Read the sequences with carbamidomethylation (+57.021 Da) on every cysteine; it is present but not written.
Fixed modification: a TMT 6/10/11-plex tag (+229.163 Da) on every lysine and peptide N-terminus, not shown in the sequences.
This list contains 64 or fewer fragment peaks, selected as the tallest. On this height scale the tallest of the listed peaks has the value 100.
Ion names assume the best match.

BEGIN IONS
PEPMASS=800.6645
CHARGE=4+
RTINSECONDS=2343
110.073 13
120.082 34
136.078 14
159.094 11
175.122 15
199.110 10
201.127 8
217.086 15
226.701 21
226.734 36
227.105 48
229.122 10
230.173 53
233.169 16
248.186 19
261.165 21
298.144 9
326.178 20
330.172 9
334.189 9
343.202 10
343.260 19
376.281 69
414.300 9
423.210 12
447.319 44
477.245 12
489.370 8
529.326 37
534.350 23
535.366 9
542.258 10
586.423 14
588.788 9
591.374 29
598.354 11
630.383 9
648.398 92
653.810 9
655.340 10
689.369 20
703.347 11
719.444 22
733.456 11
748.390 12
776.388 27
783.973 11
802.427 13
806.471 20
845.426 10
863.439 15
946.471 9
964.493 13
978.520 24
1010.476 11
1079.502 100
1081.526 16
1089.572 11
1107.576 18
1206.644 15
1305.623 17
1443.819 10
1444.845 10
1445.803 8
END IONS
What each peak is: 376.281 y1+ +K | 447.319 y2+ +A | 534.350 y3+ +S | 591.374 y4+ +G | 648.398 y5+ +G | 719.444 y6+ +A | 806.471 y7+ +S | 978.520 y9+ +GD | 1107.576 y10+ +E | 1206.644 y11+ +V | 343.260 b1+ +L | 414.300 b2+ +A | 529.326 b3+ +D | 689.369 b4+ +C | 776.388 b5+ +S | 863.439 b6+ +S | 964.493 b7+ +T | 1079.502 b8+ +D | 1305.623 b10+ +PE | 630.383 y5-H2O+ | 1089.572 y10-H2O+ | 845.426 b6-H2O+ | 946.471 b7-H2O+ | 748.390 a5+ | 199.110 int. PE-CO | 201.127 int. EV-CO | 217.086 int. TD | 227.105 int. PE | 229.122 int. EV | 233.169 int. IF-CO | 261.165 int. IF | 326.178 int. PEV | 330.172 int. SEI | 477.245 int. SEIF | 542.258 int. PEVSE | 655.340 int. PEVSEI | 120.082 immonium F | 230.173 intact tag
First choice: LADCSSTDPEVSEIFIVEGDSAGGSAK (confidence 0.99)
Precursor error: +20.1 ppm; Cleavages seen: 19 of 26; Neutral mass: 3198.629 Da; Order not fixed by the main ion series: P9-E10, V11-I16, G19-D20

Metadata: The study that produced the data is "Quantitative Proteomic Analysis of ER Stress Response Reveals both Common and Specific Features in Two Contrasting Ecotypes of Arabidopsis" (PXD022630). The sample analysed here came from Arabidopsis thaliana. Sample details: material: whole seedlings. Digestion of the proteins employed trypsin. Setup: Q Exactive, HCD.